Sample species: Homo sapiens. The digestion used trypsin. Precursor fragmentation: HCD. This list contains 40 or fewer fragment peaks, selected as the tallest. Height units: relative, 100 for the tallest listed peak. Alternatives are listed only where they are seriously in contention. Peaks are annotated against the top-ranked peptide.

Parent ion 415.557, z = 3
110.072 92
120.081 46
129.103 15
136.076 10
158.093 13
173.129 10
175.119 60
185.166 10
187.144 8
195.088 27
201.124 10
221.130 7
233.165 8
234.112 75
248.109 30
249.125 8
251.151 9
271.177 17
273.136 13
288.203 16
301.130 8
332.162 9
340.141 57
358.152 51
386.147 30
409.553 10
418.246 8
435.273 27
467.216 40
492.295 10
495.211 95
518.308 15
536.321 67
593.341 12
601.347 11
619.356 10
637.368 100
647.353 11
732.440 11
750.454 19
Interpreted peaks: 175.12: y1+ +R; 288.20: y2+ +L; 435.27: y3+ +F; 536.32: y4+ +T; 637.37: y5+ +T; 750.45: y6+ +L; 195.09: b2+ +HG; 358.15: b3+ +Y; 495.21: b4+ +H; 248.11: b4++; 158.09: y1-NH3+; 271.18: y2-NH3+; 418.25: y3-NH3+; 518.31: y4-H2O+; 619.36: y5-H2O+; 732.44: y6-H2O+; 340.14: b3-H2O+; 467.22: a4+; 409.55: precursor-H2O+++; 221.13: internal-TF-CO; 249.13: internal-TF; 251.15: internal-HL; 273.14: internal-YH-CO; 301.13: internal-YH; 110.07: immonium H; 120.08: immonium F; 136.08: immonium Y
Sequence: HGYHLTTFLR (prob. 99%)
Formula: C58H85N17O14
Calculated mass: 1243.6462 Da
Share of listed intensity explained: 80%
Protein match: KICSTOR complex protein SZT2 (SZT2, Q5T011)
Location: 3067-3076
Species: Homo sapiens
Order not fixed by the main ion series: H1-G2